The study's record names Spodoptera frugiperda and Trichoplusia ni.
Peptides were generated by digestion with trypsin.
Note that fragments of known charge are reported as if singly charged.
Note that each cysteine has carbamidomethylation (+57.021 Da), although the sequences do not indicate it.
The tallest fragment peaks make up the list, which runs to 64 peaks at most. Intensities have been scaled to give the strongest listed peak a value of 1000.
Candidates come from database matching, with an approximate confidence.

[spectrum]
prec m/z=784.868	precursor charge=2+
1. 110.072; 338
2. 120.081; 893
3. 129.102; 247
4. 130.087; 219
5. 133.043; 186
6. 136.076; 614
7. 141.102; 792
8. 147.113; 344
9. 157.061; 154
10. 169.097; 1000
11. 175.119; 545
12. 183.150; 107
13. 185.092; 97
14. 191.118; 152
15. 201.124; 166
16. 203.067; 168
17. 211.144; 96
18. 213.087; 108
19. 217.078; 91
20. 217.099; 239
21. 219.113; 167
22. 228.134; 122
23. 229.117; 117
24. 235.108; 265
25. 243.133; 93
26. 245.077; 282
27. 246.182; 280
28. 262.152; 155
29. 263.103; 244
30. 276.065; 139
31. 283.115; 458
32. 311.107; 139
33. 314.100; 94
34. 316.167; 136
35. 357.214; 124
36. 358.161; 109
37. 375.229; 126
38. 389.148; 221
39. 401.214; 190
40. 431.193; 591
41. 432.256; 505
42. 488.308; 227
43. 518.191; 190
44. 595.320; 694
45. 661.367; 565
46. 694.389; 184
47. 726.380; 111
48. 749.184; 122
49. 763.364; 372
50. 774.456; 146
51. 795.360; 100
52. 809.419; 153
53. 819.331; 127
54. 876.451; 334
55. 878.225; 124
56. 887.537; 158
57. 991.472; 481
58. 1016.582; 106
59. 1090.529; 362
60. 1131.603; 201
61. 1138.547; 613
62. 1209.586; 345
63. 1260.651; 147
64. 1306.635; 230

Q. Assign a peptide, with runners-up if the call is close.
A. FDPAFDICDLEVK
Match confidence: very strong, 99%
Could also be: none in contention

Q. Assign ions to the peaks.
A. [(120.081, "F immonium"), (129.102, "y1-H2O"), (130.087, "y1-NH3"), (133.043, "C(cam) immonium"), (147.113, "y1"), (235.108, "a2"), (246.182, "y2"), (263.103, "b2"), (316.167, "int PAF"), (357.214, "y3-H2O"), (358.161, "int DLE"), (375.229, "y3"), (389.148, "int DIC"), (431.193, "b4"), (488.308, "y4"), (518.191, "int CDLE"), (763.364, "y6"), (876.451, "y7"), (991.472, "y8"), (1138.547, "y9"), (1209.586, "y10"), (1306.635, "y11")]